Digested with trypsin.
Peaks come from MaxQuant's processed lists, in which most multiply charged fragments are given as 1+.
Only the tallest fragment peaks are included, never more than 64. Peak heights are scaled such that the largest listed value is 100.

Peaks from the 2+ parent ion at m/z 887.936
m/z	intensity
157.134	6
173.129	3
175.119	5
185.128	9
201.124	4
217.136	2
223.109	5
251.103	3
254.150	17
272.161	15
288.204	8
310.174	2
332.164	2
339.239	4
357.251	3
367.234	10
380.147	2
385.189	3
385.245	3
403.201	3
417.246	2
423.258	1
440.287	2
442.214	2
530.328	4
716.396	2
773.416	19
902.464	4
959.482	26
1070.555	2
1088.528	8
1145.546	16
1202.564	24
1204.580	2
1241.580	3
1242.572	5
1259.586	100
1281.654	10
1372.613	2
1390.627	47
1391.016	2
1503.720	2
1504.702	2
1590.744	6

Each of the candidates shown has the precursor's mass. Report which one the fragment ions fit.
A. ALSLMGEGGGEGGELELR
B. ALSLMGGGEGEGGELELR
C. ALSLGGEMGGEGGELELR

The answer is B.

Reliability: 99%
What each peak is:
- 175.119: y1 +R
- 288.204: y2 +L
- 417.246: y3 +E
- 530.328: y4 +L
- 716.396: y6 +GE
- 773.416: y7 +G
- 902.464: y8 +E
- 959.482: y9 +G
- 1088.528: y10 +E
- 1145.546: y11 +G
- 1202.564: y12 +G
- 1259.586: y13 +G
- 1390.627: y14 +M
- 1503.720: y15 +L
- 1590.744: y16 +S
- 185.128: b2 +AL
- 272.161: b3 +S
- 385.245: b4 +L
- 1241.580: y13-H2O
- 1242.572: y13-NH3
- 1372.613: y14-H2O
- 254.150: b3-H2O
- 367.234: b4-H2O
- 157.134: a2
- 357.251: a4
- 173.129: internal LS-CO
- 201.124: internal LS
- 332.164: internal SLM